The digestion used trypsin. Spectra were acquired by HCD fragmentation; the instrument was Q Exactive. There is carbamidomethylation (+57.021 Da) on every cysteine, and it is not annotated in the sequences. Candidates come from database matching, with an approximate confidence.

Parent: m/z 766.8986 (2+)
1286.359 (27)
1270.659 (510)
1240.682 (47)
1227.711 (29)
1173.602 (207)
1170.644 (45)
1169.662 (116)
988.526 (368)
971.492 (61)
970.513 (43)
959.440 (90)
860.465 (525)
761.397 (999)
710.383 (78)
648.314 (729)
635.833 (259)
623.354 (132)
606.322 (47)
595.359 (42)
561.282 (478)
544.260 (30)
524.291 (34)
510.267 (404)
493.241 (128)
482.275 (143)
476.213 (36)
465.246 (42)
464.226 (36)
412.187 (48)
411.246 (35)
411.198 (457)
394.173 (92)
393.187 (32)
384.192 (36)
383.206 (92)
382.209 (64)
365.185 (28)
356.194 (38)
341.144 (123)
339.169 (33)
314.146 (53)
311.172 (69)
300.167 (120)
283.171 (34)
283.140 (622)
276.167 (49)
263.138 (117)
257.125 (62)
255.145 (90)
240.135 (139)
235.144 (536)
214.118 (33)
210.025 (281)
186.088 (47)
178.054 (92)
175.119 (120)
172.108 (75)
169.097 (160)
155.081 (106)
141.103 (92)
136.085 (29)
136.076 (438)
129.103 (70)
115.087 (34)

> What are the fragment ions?
y1 (175.119), y2 (276.167), y4 (464.226), y5 (561.282), y6 (648.314), y7 (761.397), y8 (860.465), y9 (988.526), y11 (1173.602), y12 (1270.659), y12^2+ (635.833), b2 (263.138), y5-17 (544.260), y9-18 (970.513), y9-17 (971.492), a2 (235.144), int. PG (155.081), int. GQ (186.088), int. QQ (257.125), int. PGQ (283.140), int. GQQ (314.146), int. QQV (356.194), int. VPGQ (382.209), int. PGQQ (411.198), int. PGQQV (510.267), int. PGQQVI (623.354), immonium Y (136.076)

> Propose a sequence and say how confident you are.
YVPGQQVISPGMTR (prob. 99%)

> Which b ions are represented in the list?
b2.